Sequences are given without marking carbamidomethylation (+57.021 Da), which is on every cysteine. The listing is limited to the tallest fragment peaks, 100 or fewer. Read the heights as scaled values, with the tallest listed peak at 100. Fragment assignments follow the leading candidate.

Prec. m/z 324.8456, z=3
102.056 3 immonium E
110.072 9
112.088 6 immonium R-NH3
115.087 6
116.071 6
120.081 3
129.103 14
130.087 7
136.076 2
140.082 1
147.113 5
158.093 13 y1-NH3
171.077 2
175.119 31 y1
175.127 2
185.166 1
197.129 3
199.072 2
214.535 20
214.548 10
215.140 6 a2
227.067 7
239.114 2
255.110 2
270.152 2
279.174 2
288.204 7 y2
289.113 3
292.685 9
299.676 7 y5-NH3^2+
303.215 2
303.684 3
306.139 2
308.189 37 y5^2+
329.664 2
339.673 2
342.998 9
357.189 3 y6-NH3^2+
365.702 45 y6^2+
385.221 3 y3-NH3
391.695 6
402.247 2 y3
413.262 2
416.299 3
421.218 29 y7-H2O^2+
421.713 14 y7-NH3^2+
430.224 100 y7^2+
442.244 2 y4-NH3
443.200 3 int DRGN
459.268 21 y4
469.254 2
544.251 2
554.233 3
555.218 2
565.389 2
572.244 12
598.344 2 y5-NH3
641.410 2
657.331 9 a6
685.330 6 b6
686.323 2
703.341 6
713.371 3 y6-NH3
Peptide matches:
#1 IEDRGNLR (confidence 99%)
Chemical formula: C39H69N15O14; Monoisotopic mass: 971.5148 Da; Error: +0.1 ppm; Bond coverage: 7 of 7; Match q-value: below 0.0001; Neutral mass: 971.515 Da; Order not fixed by the main ion series: none

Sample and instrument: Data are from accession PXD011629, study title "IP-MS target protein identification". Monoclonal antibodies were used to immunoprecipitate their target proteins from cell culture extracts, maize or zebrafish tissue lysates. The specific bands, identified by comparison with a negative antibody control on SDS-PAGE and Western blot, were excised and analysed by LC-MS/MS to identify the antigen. The sample: material: SDS-PAGE gel band of immunoprecipitate; treatment: immunoprecipitation with monoclonal antibody; extract: antibody pull-down, in-gel digest. Digestion enzyme: trypsin. Fragmentation technique: HCD.